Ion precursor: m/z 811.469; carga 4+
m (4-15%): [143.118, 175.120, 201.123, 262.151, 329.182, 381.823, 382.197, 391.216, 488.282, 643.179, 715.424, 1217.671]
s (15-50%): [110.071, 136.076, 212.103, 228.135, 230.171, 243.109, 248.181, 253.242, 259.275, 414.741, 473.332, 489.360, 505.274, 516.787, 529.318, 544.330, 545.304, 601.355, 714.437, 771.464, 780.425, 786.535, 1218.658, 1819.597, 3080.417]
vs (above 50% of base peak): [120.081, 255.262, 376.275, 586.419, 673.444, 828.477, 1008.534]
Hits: {"(+229.16)-GTGVGLGGFGGAGVGGITAVTVNQSLLSPLK(+229.16)": "90%"}
Mods: a TMT 6/10/11-plex tag on the N-terminus and a TMT 6/10/11-plex tag on K31
Calculated monoisotopic mass: 3241.8440 Da
Bonds covered: 11 of 30
Protein's organism: Mus musculus
Neutral mass: 3241.847 Da
Specificity: one end was not made by the enzyme
Ion assignments: 120.08 [Imm-F] | 201.12 [int(VT)] | 228.14 [int(GLG)] | 230.17 [cleaved tag] | 243.11 [int(NQ)] | 329.18 [int(QSL)] | 376.28 [y_1] | 489.36 [y_2] | 544.33 [b_4] | 586.42 [y_3] | 601.36 [b_5] | 673.44 [y_4] | 714.44 [b_6] | 771.46 [b_7] | 786.54 [y_5] | 828.48 [b_8] | 1217.67 [b_13]

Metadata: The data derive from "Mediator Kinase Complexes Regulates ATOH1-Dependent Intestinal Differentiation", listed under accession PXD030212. Sample species: Mus musculus. Experimental condition: material: small intestinal organoids. Protease for the digest: trypsin. Instrument used: Orbitrap Exploris 480.